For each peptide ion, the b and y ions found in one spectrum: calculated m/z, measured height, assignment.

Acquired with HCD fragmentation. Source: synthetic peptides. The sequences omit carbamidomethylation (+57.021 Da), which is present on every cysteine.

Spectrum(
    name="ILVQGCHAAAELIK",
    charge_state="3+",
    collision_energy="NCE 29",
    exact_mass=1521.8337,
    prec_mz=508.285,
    mzs=[147.113, 227.175, 260.197, 373.281, 426.751, 506.766, 535.277, 573.361, 599.306, 644.398, 648.840, 705.382, 715.435, 852.494, 1012.524, 1069.546, 1150.567, 1197.604, 1263.651],
    intensities=[14, 28, 6, 4, 4, 2, 17, 2, 15, 5, 100, 35, 7, 7, 2, 11, 6, 2, 1],
    annotation=["y1", "b2", "y2", "y3", "y8²⁺", "y9²⁺", "y10²⁺", "y5", "y11²⁺", "y6", "y12²⁺", "y13²⁺", "y7", "y8", "y9", "y10", "b11", "y11", "b12"]
)

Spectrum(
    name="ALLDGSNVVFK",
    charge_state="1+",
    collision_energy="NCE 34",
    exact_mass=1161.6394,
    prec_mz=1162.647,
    mzs=[147.113, 185.128, 294.181, 298.213, 393.250, 413.239, 470.261, 492.318, 557.293, 606.361, 671.336, 693.393, 750.414, 770.404, 865.441, 869.473, 978.525],
    intensities=[16, 37, 55, 17, 40, 21, 12, 25, 17, 23, 46, 15, 51, 100, 17, 15, 13],
    annotation=["y1", "b2", "y2", "b3", "y3", "b4", "b5", "y4", "b6", "y5", "b7", "y6", "y7", "b8", "y8", "b9", "y9"]
)

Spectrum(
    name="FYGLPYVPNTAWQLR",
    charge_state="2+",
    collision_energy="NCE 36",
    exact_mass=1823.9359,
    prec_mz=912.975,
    mzs=[175.119, 288.203, 311.139, 368.160, 416.262, 493.264, 602.341, 673.378, 774.426, 888.469, 985.521, 1084.590, 1247.653, 1344.706, 1514.811],
    intensities=[10, 3, 59, 88, 3, 3, 6, 6, 5, 5, 100, 10, 8, 75, 4],
    annotation=["y1", "y2", "b2", "b3", "y3", "y8²⁺", "y4", "y5", "y6", "y7", "y8", "y9", "y10", "y11", "y13"]
)

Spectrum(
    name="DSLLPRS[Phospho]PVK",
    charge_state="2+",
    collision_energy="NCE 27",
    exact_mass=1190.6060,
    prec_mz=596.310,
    mzs=[147.113, 203.066, 316.150, 343.234, 382.197, 429.234, 438.739, 495.281, 538.797, 763.386, 849.387, 876.470, 1045.508],
    intensities=[44, 14, 72, 27, 21, 18, 14, 10, 32, 100, 11, 15, 20],
    annotation=["y1", "b2", "b3", "y3", "y6²⁺", "b4", "y7²⁺", "y8²⁺", "y9²⁺", "y6", "b7", "y7", "b9"]
)

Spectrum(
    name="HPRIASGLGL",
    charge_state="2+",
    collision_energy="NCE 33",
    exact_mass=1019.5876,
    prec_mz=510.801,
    mzs=[132.102, 189.123, 235.119, 288.174, 302.207, 331.690, 360.201, 391.220, 393.745, 416.743, 442.272, 445.254, 446.261, 504.304, 575.341, 662.373, 719.395, 786.483, 832.479, 883.536, 889.500],
    intensities=[31, 55, 7, 2, 2, 3, 25, 2, 4, 20, 2, 28, 1, 2, 6, 4, 71, 9, 38, 100, 30],
    annotation=["y1", "y2", "b2", "b5²⁺", "y3", "b6²⁺", "b7²⁺", "b3", "y8²⁺", "b8²⁺", "y9²⁺", "b9²⁺", "y5", "b4", "b5", "b6", "b7", "y8", "b8", "y9", "b9"]
)

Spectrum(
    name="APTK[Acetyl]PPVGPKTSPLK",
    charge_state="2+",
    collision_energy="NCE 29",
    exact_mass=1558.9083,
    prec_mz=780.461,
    mzs=[147.113, 169.097, 270.145, 357.250, 440.250, 512.313, 537.303, 560.840, 645.893, 696.417, 733.424, 744.943, 770.477, 790.446, 827.499, 1023.620, 1120.672, 1203.673, 1290.778, 1391.826],
    intensities=[4, 4, 2, 6, 25, 3, 3, 29, 7, 3, 2, 9, 3, 1, 8, 15, 100, 3, 2, 4],
    annotation=["y1", "b2", "b3", "y3", "b4", "y10²⁺", "b5", "y11²⁺", "y12²⁺", "y13²⁺", "b7", "y14²⁺", "y7", "b8", "y8", "y10", "y11", "b12", "y12", "y13"]
)

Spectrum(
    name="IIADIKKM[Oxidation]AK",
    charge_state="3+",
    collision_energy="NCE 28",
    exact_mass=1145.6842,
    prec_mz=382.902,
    mzs=[147.113, 218.150, 227.175, 311.191, 365.185, 367.733, 413.239, 425.247, 460.765, 493.280, 517.307, 621.375, 734.459, 849.486, 920.523],
    intensities=[5, 3, 10, 4, 7, 44, 3, 19, 100, 20, 73, 20, 7, 9, 4],
    annotation=["y1", "y2", "b2", "y5²⁺", "y3", "y6²⁺", "b4", "y7²⁺", "y8²⁺", "y4", "y9²⁺", "y5", "y6", "y7", "y8"]
)

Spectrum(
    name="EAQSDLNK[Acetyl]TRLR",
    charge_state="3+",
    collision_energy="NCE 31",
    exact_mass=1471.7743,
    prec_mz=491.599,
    mzs=[175.119, 201.087, 273.180, 288.203, 358.232, 415.254, 471.796, 529.309, 572.825, 636.855, 672.373],
    intensities=[5, 2, 2, 2, 5, 20, 49, 34, 100, 31, 6],
    annotation=["y1", "b2", "y4²⁺", "y2", "y5²⁺", "y6²⁺", "y7²⁺", "y8²⁺", "y9²⁺", "y10²⁺", "y11²⁺"]
)

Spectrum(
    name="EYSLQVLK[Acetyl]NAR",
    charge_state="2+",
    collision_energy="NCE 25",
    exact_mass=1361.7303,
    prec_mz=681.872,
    mzs=[175.119, 246.156, 293.113, 360.199, 380.145, 435.761, 492.303, 493.229, 530.305, 535.819, 617.351, 621.288, 643.389, 720.356, 742.457, 833.440, 870.516, 983.600, 1003.546, 1070.632, 1117.589, 1188.626],
    intensities=[7, 9, 17, 36, 18, 10, 8, 6, 55, 12, 3, 12, 100, 14, 89, 4, 88, 19, 4, 39, 1, 2],
    annotation=["y1", "y2", "b2", "y3", "b3", "y7²⁺", "y8²⁺", "b4", "y4", "y9²⁺", "y10²⁺", "b5", "y5", "b6", "y6", "b7", "y7", "y8", "b8", "y9", "b9", "b10"]
)

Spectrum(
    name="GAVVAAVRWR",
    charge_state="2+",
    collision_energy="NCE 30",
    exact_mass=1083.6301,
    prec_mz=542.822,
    mzs=[129.066, 175.119, 228.134, 327.203, 344.206, 361.198, 379.725, 398.240, 429.259, 469.277, 478.793, 514.312, 517.299, 568.345, 616.368, 687.405, 724.446, 758.442, 857.510, 910.526],
    intensities=[5, 66, 100, 22, 4, 15, 13, 16, 39, 12, 26, 5, 8, 5, 10, 21, 20, 49, 24, 24],
    annotation=["b2", "y1", "b3", "b4", "y5²⁺", "y2", "y6²⁺", "b5", "y7²⁺", "b6", "y8²⁺", "y9²⁺", "y3", "b7", "y4", "y5", "b8", "y6", "y7", "b9"]
)

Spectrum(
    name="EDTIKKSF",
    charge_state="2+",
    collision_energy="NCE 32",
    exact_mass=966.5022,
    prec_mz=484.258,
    mzs=[166.086, 245.077, 253.118, 311.700, 346.124, 362.224, 381.213, 401.719, 419.737, 509.308, 622.392, 723.440, 802.430, 838.467],
    intensities=[66, 36, 44, 10, 26, 53, 59, 31, 38, 100, 24, 30, 27, 9],
    annotation=["y1", "b2", "y2", "y5²⁺", "b3", "y6²⁺", "y3", "b7²⁺", "y7²⁺", "y4", "y5", "y6", "b7", "y7"]
)